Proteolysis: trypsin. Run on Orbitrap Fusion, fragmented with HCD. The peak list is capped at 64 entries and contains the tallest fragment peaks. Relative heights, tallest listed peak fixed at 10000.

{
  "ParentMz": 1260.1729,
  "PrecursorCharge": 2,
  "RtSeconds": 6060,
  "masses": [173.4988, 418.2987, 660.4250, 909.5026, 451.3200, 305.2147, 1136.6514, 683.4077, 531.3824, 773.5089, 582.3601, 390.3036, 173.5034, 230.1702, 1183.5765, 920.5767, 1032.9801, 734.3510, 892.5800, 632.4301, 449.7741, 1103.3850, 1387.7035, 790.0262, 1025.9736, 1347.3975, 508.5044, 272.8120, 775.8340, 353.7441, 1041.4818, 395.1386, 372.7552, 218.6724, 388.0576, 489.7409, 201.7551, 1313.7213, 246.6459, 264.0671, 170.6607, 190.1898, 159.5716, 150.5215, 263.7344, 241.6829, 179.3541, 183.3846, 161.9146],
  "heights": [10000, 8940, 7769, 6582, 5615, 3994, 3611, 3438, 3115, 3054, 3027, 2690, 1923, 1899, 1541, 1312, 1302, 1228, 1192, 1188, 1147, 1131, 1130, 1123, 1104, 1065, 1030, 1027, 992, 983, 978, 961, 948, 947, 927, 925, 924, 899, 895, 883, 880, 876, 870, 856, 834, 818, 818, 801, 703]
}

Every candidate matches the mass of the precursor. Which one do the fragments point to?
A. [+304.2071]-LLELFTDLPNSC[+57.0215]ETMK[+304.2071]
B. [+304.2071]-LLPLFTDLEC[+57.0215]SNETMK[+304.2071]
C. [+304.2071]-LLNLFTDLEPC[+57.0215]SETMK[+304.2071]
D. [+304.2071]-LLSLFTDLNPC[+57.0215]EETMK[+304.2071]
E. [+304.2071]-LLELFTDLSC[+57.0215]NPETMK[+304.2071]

E ([+304.2071]-LLELFTDLSC[+57.0215]NPETMK[+304.2071]).

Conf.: 99%
Annotation: 418.2987 b1 | 660.4250 b3 | 909.5026 y5 | 451.3200 y1 | 305.2147 tag ion | 1136.6514 b7 | 683.4077 y3 | 531.3824 b2 | 773.5089 b4 | 582.3601 y2 | 390.3036 a1 | 1183.5765 y7 | 920.5767 b5 | 892.5800 a5 | 632.4301 a3